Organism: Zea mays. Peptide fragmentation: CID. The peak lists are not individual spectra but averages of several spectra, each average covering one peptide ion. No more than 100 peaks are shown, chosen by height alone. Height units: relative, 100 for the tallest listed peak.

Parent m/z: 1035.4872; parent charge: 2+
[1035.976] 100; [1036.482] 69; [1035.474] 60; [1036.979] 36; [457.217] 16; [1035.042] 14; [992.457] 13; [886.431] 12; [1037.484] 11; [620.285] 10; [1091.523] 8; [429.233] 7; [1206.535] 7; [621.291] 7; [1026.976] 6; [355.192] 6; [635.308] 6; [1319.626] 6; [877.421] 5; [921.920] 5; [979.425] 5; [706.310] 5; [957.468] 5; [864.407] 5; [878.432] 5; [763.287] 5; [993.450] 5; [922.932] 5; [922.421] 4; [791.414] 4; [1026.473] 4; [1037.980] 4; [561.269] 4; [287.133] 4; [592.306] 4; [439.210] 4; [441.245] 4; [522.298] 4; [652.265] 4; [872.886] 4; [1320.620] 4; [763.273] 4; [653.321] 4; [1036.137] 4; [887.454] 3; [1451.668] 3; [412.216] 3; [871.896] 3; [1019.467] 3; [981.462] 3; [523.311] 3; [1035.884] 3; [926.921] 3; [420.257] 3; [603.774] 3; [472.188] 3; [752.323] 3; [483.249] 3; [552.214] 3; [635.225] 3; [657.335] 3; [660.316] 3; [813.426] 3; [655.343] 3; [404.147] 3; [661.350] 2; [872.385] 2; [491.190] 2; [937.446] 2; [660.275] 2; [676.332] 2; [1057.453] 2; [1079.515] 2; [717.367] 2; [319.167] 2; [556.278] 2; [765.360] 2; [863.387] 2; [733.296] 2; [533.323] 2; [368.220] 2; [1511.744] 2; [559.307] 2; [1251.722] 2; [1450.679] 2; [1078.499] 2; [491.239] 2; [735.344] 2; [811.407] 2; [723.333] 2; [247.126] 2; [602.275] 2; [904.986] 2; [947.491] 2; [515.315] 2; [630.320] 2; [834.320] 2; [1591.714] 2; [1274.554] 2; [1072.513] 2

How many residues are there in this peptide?
It has 17 residues.

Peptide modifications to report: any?
No, there is none to report.

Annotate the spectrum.
522.298 -> y4; 653.321 -> y5 +M; 877.421 -> y7 +SH; 992.457 -> y8 +D; 1091.523 -> y9 +V; 1206.535 -> y10 +D; 603.774 -> y10 2+; 1319.626 -> y11 +L; 660.316 -> y11 2+; 1450.679 -> y12 +M; 871.896 -> y14 2+ +EY; 457.217 -> b4; 620.285 -> b5 +Y; 864.407 -> b7 +ML; 979.425 -> b8 +D; 1078.499 -> b9 +V; 635.308 -> y5-H2O; 863.387 -> y14-NH3 2+; 439.210 -> b4-H2O; 602.275 -> b5-H2O; 733.296 -> b6-H2O; 429.233 -> a4; 1026.473 -> prec-H2O 2+; 1026.976 -> prec-NH3 2+; 1035.474 -> prec 2+; 491.239 -> internal VVEY; 621.291 -> b5 iso1; 872.385 -> y14 2+ iso1; 872.886 -> y14 2+ iso2; 878.432 -> y7 iso1; 993.450 -> y8 iso1; 1035.976 -> prec 2+ iso1; 1036.482 -> prec 2+ iso2; 1036.979 -> prec 2+ iso3; 1079.515 -> b9 iso1; 1320.620 -> y11 iso1; 1451.668 -> y12 iso1

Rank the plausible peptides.
EVVEYMLDVDSHMFSLR
ID confidence: 99%
Next best: none

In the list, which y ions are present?
y4, y5, y7, y8, y9, y10, y11, y12 and y14.

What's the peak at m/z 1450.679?
The ion at m/z 1450.679 is y12, corresponding to the last 12 residues (MLDVDSHMFSLR), charge 1+.

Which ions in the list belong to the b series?
b4, b5, b7, b8 and b9.